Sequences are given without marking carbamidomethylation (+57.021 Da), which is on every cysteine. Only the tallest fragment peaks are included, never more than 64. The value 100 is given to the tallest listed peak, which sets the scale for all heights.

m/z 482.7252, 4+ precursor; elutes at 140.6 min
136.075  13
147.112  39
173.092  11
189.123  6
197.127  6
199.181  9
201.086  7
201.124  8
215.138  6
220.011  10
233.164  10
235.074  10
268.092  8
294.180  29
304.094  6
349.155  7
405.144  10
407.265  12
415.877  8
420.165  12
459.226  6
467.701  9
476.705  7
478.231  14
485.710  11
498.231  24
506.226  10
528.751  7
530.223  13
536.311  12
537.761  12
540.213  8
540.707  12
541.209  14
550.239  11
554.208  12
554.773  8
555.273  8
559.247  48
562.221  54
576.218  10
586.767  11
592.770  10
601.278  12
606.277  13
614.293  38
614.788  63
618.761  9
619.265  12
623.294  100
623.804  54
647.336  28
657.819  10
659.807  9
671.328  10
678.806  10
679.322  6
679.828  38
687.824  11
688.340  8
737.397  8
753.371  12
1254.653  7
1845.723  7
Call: M[+15.9949]SSTFIGNSTAIQELFK plus a calcium ion in place of two protons (+37.947 Da), site not determined (very likely, 90%)
Source protein: Tubulin beta-3 chain (Tubb3, Q9ERD7)
Position in protein: 363-379
Measured neutral mass: 1926.872 Da
Interpreted peaks:
y1: 147.112
b2: 235.074
y2: 294.180
b3-18: 304.094
b4-18: 405.144
y3: 407.265
b5-64: 506.226
y9-18^2+: 528.751
y9^2+: 537.761
y11-18^2+: 614.293
y11-17^2+: 614.788
y11^2+: 623.294
y12-17^2+: 671.328
y12^2+: 679.828
y13^2+: 753.371

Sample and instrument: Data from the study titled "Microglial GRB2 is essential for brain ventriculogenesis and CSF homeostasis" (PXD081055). organism=Mus musculus. Conditions of this sample: material: whole brain; genotype: wild type (Grb2 fl/fl control). Proteolytic enzyme: trypsin. The measurements used Q Exactive Plus as the mass spectrometer and HCD for fragmentation.